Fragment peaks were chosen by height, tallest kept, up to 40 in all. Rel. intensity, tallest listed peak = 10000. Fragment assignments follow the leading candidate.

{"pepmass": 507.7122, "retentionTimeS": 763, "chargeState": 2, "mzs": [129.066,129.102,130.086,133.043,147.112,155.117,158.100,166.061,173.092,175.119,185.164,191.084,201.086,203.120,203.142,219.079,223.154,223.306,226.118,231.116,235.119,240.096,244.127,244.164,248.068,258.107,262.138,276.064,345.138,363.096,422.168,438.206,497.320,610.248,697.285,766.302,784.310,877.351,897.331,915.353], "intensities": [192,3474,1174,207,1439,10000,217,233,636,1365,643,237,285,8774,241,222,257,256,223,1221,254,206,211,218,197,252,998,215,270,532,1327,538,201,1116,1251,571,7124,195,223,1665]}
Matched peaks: 129.102 is y1-18 | 130.086 is y1-17 | 133.043 is C(cam) immonium | 147.112 is y1 | 191.084 is int. MS-28 | 203.120 is a2 | 219.079 is int. MS | 231.116 is b2 | 244.127 is y2-18 | 248.068 is int. SC[+57.0215] | 262.138 is y2 | 276.064 is int. C[+57.0215]D | 363.096 is int. SC[+57.0215]D | 422.168 is y3 | 610.248 is y5 | 697.285 is y6 | 766.302 is y7-18 | 784.310 is y7 | 897.331 is y8-18 | 915.353 is y8
Peptide candidates:
  VMSSTSC[+57.0215]DK [high, 99%]
Modified residues: carbamidomethylation on C7; Precursor error: -5.8 ppm; Explained intensity: 66%; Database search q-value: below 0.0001; Observed mass: 1013.410 Da

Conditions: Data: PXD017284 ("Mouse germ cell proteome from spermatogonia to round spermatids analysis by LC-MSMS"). The sample comes from Mus musculus. Conditions of this sample: material: male germ cells; fraction: fraction 1. Enzyme used for proteolysis: trypsin. Note that the data were acquired on Q Exactive HF with HCD fragmentation.